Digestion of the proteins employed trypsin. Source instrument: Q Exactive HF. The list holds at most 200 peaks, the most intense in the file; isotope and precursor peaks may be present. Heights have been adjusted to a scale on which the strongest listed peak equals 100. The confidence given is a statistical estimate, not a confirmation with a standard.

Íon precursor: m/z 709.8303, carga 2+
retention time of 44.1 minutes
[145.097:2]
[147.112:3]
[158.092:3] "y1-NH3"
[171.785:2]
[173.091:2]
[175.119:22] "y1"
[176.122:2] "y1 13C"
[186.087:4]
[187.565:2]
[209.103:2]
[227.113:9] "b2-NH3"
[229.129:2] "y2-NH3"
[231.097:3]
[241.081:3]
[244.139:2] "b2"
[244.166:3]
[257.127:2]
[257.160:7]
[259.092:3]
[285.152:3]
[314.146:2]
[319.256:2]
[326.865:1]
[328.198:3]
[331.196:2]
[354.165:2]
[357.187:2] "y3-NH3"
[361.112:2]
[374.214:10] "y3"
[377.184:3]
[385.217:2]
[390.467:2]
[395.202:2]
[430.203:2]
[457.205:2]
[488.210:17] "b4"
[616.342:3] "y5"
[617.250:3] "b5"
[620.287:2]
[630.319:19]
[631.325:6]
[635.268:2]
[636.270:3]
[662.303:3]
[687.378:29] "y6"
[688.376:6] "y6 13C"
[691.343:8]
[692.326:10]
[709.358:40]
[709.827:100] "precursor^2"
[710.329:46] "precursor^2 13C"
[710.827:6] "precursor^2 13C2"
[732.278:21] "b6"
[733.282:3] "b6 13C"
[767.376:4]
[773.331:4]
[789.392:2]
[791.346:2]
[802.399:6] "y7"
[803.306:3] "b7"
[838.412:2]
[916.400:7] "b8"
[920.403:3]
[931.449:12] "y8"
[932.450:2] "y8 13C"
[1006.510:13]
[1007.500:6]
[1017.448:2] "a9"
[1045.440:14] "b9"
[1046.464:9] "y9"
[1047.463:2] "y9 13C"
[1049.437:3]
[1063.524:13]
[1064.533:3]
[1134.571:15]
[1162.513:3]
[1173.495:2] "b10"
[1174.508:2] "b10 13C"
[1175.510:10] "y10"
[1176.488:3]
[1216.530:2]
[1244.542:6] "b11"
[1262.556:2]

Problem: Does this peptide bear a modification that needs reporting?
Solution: No, none.

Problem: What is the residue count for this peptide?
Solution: The peptide has 12 residues.

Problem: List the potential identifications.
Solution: SREDEDALEQAR
Confidence: 99%
Could also be: n/a

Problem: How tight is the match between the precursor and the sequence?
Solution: The computed m/z is 709.8290; the error is therefore +1.9 ppm.

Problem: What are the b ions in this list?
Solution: b2, b4, b5, b6, b7, b8, b9, b10 and b11.